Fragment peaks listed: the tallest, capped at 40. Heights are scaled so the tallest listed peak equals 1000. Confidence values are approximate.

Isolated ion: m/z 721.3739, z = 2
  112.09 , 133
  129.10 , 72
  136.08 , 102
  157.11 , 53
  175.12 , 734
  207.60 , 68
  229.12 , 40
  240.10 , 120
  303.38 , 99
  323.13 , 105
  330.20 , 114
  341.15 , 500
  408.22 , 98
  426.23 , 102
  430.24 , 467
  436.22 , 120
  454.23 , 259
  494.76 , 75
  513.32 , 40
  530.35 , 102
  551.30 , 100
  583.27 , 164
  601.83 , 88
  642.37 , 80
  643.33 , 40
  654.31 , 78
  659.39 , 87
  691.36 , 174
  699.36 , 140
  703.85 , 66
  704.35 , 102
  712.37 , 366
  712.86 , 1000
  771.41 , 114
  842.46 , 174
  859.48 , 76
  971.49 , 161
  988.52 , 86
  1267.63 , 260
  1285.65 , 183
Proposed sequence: (-17.03)-QQTLEAEEAKRR (0.99)
Molecular formula: C59H100N20O22 | Mass error: +0.8 ppm | Backbone bonds with an ion: 8 of 11 | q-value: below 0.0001 | Protein match: Drebrin (DBN1, Q16643) | Protein positions: 239-250 | Measured neutral mass: 1440.733 Da
Fragment matches:
112.09 → Imm-R-NH3
157.11 → y1-H2O
175.12 → y1
240.10 → b2
323.13 → b3-H2O
341.15 → b3
426.23 → a4
430.24 → y7++
436.22 → b4-H2O
454.23 → b4
494.76 → y8++
513.32 → y4-NH3
530.35 → y4
551.30 → y9++
583.27 → b5
601.83 → y10++
642.37 → y5-NH3
654.31 → b6
659.39 → y5
712.37 → parent-H2O++
712.86 → parent-NH3++
771.41 → y6-NH3
859.48 → y7
971.49 → y8-NH3
988.52 → y8
1267.63 → b11

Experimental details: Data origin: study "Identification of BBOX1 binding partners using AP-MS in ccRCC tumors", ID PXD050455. Species of origin: Homo sapiens. Recorded for this sample: material: cell-derived xenograft tumor; extract: HA-agarose immunoprecipitate, tryptic digest. For digestion, trypsin was used. Setup: Q Exactive HF, HCD.